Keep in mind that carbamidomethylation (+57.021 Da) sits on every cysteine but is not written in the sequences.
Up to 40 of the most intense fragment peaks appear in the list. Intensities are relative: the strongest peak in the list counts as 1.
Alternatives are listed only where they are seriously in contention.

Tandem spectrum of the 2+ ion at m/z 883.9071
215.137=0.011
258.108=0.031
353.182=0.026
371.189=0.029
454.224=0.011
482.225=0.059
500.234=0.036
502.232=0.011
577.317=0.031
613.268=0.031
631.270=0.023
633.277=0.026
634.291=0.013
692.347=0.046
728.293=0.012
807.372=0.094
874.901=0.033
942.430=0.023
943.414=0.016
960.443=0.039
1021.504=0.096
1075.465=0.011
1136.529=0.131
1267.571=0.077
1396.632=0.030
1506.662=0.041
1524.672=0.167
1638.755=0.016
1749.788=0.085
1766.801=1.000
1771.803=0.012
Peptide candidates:
1. ELQEMDK(hib)DDESLTK | 0.90
PTMs: hydroxyisobutyrylation on K7; Molecular formula: C72H119N17O32S; Calculated mass: 1765.7928 Da; Precursor error: +3.9 ppm; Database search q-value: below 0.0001; Source protein: Rho GDP-dissociation inhibitor 2 (Arhgdib, Q61599); Order taken from the database: E1-L2, E10-K14
Interpreted peaks:
215.137: a2
258.108: internal QE
353.182: b3-H2O
371.189: b3
482.225: b4-H2O
500.234: b4
502.232: internal LQEM
577.317: y5
613.268: b5-H2O
631.270: b5
634.291: y10^2
692.347: y6
728.293: b6-H2O
807.372: y7
874.901: precursor-H2O^2
942.430: b7-H2O
943.414: b7-NH3
960.443: b7
1021.504: y8
1075.465: b8
1136.529: y9
1267.571: y10
1396.632: y11
1506.662: y12-H2O
1524.672: y12
1766.801: precursor

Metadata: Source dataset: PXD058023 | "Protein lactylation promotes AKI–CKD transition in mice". Source organism: Mus musculus. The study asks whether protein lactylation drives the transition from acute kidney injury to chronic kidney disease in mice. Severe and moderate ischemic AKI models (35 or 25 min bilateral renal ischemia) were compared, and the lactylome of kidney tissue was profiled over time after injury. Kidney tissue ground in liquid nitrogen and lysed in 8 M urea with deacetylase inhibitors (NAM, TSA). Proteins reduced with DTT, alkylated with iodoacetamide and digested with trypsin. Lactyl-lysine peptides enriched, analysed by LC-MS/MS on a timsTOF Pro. The protease used was trypsin. The instrument in this experiment was timsTOF Pro. Note that fragments of known charge are reported as if singly charged.